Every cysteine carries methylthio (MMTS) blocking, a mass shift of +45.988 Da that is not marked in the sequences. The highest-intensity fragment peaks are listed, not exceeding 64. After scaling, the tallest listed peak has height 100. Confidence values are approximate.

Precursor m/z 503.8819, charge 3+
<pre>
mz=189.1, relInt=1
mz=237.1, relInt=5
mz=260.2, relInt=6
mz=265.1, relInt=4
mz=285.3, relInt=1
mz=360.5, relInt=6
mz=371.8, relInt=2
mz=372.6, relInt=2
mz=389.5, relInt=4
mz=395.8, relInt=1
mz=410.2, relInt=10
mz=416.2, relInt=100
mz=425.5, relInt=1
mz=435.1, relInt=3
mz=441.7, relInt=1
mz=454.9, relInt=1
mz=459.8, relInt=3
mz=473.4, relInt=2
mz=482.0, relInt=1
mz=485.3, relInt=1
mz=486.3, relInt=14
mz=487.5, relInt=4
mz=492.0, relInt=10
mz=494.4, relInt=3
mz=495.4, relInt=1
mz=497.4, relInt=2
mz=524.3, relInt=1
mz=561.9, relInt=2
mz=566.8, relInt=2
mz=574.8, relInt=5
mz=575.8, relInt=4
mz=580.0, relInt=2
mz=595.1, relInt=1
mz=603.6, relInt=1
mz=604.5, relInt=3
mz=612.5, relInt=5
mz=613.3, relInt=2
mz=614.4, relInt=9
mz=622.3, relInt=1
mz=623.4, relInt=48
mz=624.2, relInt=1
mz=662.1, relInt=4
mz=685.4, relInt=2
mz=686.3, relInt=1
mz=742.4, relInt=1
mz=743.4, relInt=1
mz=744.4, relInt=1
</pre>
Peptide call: DCPTEKPACIGQR
Estimated probability: 0.99
Molecular formula: C59H100N18O20S4 | Calculated mass: 1508.6244 Da | Bond coverage: 3 of 12 | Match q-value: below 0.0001 | Taxon: Bemisia tabaci | Neutral mass: 1508.624 Da | Order not fixed by the main ion series: D1-C2, T4-G11, Q12-R13
Explained peaks: 416.2 = y11+++, 623.4 = y11++, 614.4 = y11-H2O++, 574.8 = y10++, 265.1 = b2, 604.5 = b11++, 435.1 = a4

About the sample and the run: Source species: Bemisia tabaci. Conditions of this sample: material: whole adult insects; medium: cotton seedlings. Protein cleavage by trypsin. Recorded on LTQ Orbitrap Velos. The fragment scans are low resolution (about ±0.5 m/z).